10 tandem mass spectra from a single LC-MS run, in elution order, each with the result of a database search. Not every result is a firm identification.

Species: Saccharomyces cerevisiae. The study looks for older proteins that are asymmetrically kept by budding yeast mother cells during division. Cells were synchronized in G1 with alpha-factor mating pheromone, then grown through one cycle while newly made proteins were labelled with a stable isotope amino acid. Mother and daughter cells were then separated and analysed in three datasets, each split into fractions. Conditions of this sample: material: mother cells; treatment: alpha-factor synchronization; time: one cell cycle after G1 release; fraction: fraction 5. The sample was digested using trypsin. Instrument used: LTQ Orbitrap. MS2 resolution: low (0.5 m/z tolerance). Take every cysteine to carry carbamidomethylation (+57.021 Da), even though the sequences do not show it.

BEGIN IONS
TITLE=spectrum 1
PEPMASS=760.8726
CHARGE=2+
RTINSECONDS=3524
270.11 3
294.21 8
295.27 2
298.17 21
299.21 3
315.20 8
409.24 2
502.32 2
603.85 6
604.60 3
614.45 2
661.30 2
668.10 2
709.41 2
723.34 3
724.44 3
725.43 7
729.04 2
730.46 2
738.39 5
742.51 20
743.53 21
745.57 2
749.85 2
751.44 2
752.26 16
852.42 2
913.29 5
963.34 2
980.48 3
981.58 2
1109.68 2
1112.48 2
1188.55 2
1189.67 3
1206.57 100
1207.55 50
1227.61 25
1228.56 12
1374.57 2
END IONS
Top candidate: WKPEQENTVDFK (99%)
Assigned peaks: 294.21 [y2] | 409.24 [y3] | 723.34 [y6] | 980.48 [y8] | 1206.57 [y10] | 603.85 [y10 2+] | 668.10 [y11 2+] | 315.20 [b2] | 1112.48 [b9] | 1227.61 [b10] | 1374.57 [b11] | 1188.55 [y10-H2O] | 1189.67 [y10-NH3] | 298.17 [b2-NH3] | 981.58 [y8 M+1] | 1207.55 [y10 M+1] | 1228.56 [b10 M+1]

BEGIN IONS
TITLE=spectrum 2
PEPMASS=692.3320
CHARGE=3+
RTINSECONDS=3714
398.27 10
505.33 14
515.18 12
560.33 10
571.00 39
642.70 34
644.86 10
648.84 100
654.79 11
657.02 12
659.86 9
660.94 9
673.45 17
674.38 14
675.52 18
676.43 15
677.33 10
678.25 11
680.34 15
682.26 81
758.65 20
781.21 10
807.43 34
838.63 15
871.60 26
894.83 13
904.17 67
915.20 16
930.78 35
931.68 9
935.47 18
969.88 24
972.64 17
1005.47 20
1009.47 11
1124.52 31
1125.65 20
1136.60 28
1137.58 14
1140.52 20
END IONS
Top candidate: HMFVYEKPPKEEPESDI (99%)
Assigned peaks: 560.33 [y5] | 1140.52 [y10] | 571.00 [y10 2+] | 781.21 [y13 2+] | 904.17 [y15 2+] | 969.88 [y16 2+] | 515.18 [b4] | 678.25 [b5] | 935.47 [b7] | 758.65 [b12 2+] | 871.60 [b14 2+] | 915.20 [b15 2+] | 972.64 [b16 2+] | 648.84 [b16 3+] | 398.27 [b3-H2O]

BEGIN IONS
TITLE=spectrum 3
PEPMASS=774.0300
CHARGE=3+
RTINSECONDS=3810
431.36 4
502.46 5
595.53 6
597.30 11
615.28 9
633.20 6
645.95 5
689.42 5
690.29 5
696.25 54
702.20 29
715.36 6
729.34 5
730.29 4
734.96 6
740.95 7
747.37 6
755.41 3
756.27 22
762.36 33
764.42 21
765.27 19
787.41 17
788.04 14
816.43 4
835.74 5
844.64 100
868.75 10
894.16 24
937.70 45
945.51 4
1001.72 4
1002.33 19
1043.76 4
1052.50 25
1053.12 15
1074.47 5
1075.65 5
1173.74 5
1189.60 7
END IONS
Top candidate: SETESVNPVSTPASVEYHAGMK (99%)
Assigned peaks: 1189.60 [y11] | 595.53 [y11 2+] | 645.95 [y12 2+] | 787.41 [y15 2+] | 844.64 [y16 2+] | 894.16 [y17 2+] | 937.70 [y18 2+] | 1002.33 [y19 2+] | 1052.50 [y20 2+] | 702.20 [y20 3+] | 633.20 [b6] | 747.37 [b7] | 1074.47 [y10-H2O] | 696.25 [y20-H2O 3+] | 729.34 [b7-H2O] | 816.43 [a8] | 615.28 [b6-H2O or b12 2+]

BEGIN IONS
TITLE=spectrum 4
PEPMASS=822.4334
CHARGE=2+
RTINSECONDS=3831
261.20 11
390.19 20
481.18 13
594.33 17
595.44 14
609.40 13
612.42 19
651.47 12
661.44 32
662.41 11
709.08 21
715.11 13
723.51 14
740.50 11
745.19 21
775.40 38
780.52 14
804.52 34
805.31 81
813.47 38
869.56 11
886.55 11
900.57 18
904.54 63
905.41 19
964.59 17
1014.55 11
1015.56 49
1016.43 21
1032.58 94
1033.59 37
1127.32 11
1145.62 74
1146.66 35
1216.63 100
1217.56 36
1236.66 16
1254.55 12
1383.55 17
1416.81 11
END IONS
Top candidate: INSIAIQENGTIEGGK (99%)
Assigned peaks: 261.20 [y3] | 390.19 [y4] | 661.44 [y7] | 775.40 [y8] | 904.54 [y9] | 1032.58 [y10] | 1145.62 [y11] | 1216.63 [y12] | 1416.81 [y14] | 709.08 [y14 2+] | 612.42 [b6] | 740.50 [b7] | 869.56 [b8] | 886.55 [y9-H2O] | 1014.55 [y10-H2O] | 481.18 [b5-H2O] | 594.33 [b6-H2O] | 723.51 [b7-NH3] | 1236.66 [b12-H2O] | 813.47 [p-H2O 2+] | 662.41 [y7 M+1] | 905.41 [y9 M+1] | 1033.59 [y10 M+1] | 1146.66 [y11 M+1] | 1217.56 [y12 M+1]

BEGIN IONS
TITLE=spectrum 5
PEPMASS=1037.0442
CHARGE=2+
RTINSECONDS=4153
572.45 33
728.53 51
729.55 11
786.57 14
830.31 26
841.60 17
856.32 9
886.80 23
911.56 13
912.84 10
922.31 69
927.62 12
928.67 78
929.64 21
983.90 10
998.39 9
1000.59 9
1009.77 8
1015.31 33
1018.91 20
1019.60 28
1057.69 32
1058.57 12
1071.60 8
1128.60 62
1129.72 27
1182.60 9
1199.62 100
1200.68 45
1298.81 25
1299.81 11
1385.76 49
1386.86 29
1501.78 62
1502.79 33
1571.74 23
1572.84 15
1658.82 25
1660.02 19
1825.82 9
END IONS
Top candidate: TEALSGESVAAESIRPNLTK (99%)
Assigned peaks: 572.45 [y5] | 728.53 [y6] | 841.60 [y7] | 928.67 [y8] | 1057.69 [y9] | 1128.60 [y10] | 1199.62 [y11] | 1298.81 [y12] | 1385.76 [y13] | 1571.74 [y15] | 786.57 [y15 2+] | 1658.82 [y16] | 830.31 [y16 2+] | 886.80 [y17 2+] | 922.31 [y18 2+] | 1501.78 [b15] | 1825.82 [b18] | 911.56 [y8-NH3] | 1182.60 [y11-NH3] | 856.32 [b9-H2O] | 927.62 [b10-H2O] | 998.39 [b11-H2O] | 729.55 [y6 M+1] | 929.64 [y8 M+1] | 1058.57 [y9 M+1] | 1129.72 [y10 M+1] | 1200.68 [y11 M+1] | 1299.81 [y12 M+1] | 1386.86 [y13 M+1] | 1502.79 [b15 M+1] | 1572.84 [y15 M+1] | 1660.02 [y16 M+1]

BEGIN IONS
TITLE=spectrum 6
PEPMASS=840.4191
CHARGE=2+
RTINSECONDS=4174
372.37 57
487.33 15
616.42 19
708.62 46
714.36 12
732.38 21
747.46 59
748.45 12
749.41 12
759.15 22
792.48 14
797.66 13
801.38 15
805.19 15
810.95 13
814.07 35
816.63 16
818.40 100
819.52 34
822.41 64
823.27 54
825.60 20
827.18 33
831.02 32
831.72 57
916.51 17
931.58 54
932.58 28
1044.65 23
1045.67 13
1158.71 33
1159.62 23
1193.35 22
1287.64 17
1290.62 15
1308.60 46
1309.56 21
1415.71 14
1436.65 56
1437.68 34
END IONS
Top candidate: unknown

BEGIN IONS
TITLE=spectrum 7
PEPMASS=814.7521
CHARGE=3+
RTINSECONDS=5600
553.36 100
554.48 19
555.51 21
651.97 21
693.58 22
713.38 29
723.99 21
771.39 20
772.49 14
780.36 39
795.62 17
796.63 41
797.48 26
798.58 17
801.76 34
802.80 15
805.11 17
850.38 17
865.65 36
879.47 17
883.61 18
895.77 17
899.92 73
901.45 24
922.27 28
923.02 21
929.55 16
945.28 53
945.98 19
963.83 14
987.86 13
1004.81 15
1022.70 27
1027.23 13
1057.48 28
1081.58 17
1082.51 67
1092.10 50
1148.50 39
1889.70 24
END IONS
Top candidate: CTPLLQSEQPEYIACVPPVIK (90%)
Assigned peaks: 553.36 [y5] | 883.61 [y8] | 693.58 [y12 2+] | 865.65 [y15 2+] | 713.38 [b6] | 1057.48 [b9] | 723.99 [b12 2+] | 780.36 [b13 2+] | 895.77 [b15 2+] | 945.28 [b16 2+] | 1092.10 [b19 2+] | 1148.50 [b20 2+] | 771.39 [b13-H2O 2+] | 901.45 [a8] | 929.55 [y16 2+ or b8] | 554.48 [y5 M+1]

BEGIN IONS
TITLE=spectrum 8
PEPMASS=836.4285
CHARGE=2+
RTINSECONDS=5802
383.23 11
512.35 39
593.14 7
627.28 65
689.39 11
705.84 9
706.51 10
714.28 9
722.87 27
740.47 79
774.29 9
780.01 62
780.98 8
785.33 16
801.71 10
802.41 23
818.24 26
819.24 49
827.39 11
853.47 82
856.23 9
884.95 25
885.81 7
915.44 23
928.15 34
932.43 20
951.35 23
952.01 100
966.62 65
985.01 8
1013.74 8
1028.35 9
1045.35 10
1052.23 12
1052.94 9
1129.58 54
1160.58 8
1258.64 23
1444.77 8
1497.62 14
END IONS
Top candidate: INWEYIIIDEAHR (99%)
Assigned peaks: 383.23 [y3] | 512.35 [y4] | 627.28 [y5] | 740.47 [y6] | 853.47 [y7] | 966.62 [y8] | 1129.58 [y9] | 1258.64 [y10] | 1444.77 [y11] | 722.87 [y11 2+] | 780.01 [y12 2+] | 706.51 [b5] | 819.24 [b6] | 932.43 [b7] | 1045.35 [b8] | 1160.58 [b9] | 1497.62 [b12] | 689.39 [b5-NH3] | 802.41 [b6-NH3] | 915.44 [b7-NH3] | 827.39 [p-H2O 2+]

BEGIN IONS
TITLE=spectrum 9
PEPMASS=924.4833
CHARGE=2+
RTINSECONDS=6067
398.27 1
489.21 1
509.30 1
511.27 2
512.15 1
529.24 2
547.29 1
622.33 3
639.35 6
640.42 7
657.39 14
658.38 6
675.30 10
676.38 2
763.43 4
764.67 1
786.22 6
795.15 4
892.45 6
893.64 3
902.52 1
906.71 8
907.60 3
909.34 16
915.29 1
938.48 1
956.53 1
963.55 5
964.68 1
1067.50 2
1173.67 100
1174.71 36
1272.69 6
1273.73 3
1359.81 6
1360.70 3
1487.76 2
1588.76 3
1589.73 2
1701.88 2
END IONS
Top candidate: MQTQSVPLAEFNEILK (99%)
Assigned peaks: 763.43 [y6] | 892.45 [y7] | 963.55 [y8] | 1173.67 [y10] | 1272.69 [y11] | 1359.81 [y12] | 795.15 [y14 2+] | 489.21 [b4] | 675.30 [b6] | 956.53 [b9] | 1701.88 [b15] | 657.39 [b6-H2O] | 938.48 [b9-H2O] | 1067.50 [b10-H2O] | 676.38 [b6 M+1] | 893.64 [y7 M+1] | 964.68 [y8 M+1] | 1174.71 [y10 M+1] | 1273.73 [y11 M+1] | 1360.70 [y12 M+1]

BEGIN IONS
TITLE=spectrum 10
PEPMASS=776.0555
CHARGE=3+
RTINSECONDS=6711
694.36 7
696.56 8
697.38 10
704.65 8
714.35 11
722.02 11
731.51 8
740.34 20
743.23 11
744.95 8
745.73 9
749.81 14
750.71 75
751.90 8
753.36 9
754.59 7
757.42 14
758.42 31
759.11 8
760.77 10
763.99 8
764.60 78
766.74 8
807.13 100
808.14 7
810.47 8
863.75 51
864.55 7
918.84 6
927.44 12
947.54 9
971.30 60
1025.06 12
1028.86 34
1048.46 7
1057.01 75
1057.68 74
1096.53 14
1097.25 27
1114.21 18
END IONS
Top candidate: VNGDSQILGNELCVILHGMEK (90%)
Assigned peaks: 722.02 [y12 2+] | 927.44 [y16 2+] | 971.30 [y17 2+] | 1028.86 [y18 2+] | 1057.01 [y19 2+] | 1114.21 [y20 2+] | 743.23 [y20 3+] | 697.38 [y6-NH3 or b7-NH3] | 714.35 [y6 or b7] | 750.71 [y13 2+ or b14 2+] | 807.13 [y14 2+ or b15 2+] | 863.75 [y15 2+ or b16 2+]